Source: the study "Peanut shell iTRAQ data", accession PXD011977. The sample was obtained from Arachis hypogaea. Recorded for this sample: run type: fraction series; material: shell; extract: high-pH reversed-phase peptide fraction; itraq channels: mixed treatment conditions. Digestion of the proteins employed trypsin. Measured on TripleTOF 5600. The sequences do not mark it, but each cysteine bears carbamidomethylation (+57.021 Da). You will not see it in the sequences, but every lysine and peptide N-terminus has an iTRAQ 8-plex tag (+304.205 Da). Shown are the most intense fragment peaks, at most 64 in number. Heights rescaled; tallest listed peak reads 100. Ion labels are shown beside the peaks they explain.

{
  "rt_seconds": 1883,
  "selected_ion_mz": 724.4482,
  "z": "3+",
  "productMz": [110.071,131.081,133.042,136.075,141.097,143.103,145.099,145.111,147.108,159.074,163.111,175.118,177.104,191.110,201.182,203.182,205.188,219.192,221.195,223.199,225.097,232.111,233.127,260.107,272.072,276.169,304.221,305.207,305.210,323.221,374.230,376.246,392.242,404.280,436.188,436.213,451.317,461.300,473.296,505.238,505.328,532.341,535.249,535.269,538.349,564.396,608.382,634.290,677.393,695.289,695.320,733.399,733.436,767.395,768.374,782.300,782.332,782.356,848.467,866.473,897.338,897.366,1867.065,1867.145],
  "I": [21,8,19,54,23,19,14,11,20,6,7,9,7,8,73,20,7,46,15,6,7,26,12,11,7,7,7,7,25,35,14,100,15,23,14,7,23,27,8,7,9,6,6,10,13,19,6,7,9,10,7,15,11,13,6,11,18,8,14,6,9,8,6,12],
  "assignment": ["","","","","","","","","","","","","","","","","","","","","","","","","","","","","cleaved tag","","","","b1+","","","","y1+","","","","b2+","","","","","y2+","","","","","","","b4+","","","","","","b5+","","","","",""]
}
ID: SIVEDLKVDLK (highly likely)
Molecular formula: C77[13C]21H171N22[15N]3O28; Calculated mass: 2170.3341 Da; Precursor mass error: -5.2 ppm; Backbone bonds with an ion: 6 of 10; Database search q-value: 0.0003; Protein's organism: Arachis hypogaea; Measured neutral mass: 2170.323 Da